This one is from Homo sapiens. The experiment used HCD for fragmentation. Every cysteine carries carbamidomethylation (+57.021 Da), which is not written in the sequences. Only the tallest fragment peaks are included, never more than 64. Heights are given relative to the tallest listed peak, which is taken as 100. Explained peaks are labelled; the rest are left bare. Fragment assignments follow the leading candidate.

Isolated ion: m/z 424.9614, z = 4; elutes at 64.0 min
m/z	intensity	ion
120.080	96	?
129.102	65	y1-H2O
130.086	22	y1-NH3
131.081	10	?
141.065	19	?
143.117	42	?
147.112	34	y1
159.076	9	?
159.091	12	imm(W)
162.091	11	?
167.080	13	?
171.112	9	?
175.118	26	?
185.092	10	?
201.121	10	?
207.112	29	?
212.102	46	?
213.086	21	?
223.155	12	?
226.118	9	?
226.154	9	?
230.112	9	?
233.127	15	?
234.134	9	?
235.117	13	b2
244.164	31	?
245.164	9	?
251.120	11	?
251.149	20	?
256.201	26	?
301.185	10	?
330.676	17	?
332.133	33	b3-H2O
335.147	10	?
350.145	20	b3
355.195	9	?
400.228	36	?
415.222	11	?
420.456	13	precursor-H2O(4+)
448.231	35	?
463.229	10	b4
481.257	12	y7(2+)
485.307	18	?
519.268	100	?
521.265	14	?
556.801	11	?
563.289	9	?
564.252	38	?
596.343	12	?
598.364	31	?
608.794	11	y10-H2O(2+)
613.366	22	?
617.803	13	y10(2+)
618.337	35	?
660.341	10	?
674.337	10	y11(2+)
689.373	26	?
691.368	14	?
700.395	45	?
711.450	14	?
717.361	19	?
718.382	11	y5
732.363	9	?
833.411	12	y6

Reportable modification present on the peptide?
Negative.

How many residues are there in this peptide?
It has 14 residues.

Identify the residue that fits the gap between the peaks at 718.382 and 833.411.
The difference is 115.029, which corresponds to aspartate (D), residue mass 115.027.

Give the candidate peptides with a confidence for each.
HPDLGTDKDKEQWK
Probability correct: 0.99

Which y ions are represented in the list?
y1, y5, y6, y7, y10 and y11.

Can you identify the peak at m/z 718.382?
m/z: 718.382 | Ion: y5 | Description: the last 5 residues (KEQWK), charge 1+